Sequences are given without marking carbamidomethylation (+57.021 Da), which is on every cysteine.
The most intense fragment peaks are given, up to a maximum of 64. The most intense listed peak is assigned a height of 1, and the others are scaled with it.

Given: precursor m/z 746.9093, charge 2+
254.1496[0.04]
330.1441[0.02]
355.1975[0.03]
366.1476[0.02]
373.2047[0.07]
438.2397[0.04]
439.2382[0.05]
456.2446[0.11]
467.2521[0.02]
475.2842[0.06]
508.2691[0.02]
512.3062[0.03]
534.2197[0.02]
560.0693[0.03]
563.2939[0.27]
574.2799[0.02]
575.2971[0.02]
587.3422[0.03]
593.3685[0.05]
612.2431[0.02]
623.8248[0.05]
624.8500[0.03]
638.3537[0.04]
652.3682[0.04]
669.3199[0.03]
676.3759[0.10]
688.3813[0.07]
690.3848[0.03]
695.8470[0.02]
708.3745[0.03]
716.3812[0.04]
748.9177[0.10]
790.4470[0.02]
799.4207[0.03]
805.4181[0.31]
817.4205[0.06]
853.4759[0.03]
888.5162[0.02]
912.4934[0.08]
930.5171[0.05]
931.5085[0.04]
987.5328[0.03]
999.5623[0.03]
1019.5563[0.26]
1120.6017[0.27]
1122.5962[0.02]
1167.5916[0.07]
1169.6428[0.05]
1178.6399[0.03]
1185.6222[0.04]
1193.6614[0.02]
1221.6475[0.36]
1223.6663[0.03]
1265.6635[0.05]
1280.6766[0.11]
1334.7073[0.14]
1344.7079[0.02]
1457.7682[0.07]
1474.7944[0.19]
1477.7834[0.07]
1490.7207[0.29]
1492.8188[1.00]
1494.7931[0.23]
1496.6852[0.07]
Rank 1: GTITTK(hib)ELGTVMR, 90%
Formula: C63H113N17O22S
Theoretical neutral mass: 1491.7967 Da
Intensity explained: 41%
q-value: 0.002
Measured neutral mass: 1491.804 Da
Termini: one end was not made by the enzyme
Residues the ladder does not order: G1-T2, T10-R13
Peaks accounted for:
| m/z | ion |
|---|---|
| 563.29 | y5 |
| 676.38 | y6 |
| 805.42 | y7 |
| 1019.56 | y8 |
| 1120.60 | y9 |
| 1221.65 | y10 |
| 1334.71 | y11 |
| 373.20 | b4 |
| 688.38 | b6 |
| 817.42 | b7 |
| 930.52 | b8 |
| 987.53 | b9 |
| 254.15 | b3-H2O |
| 355.20 | b4-H2O |
| 456.24 | b5-H2O |
| 799.42 | b7-H2O |
| 912.49 | b8-H2O |
| 1169.64 | b11-H2O |

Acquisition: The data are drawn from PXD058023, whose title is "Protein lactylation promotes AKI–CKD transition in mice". The sample analysed here came from Mus musculus. Conditions of this sample: material: kidney. Proteolytic enzyme: trypsin. Spectra were acquired on timsTOF Pro. Fragments with a clear isotope pattern were recalculated as singly charged ions.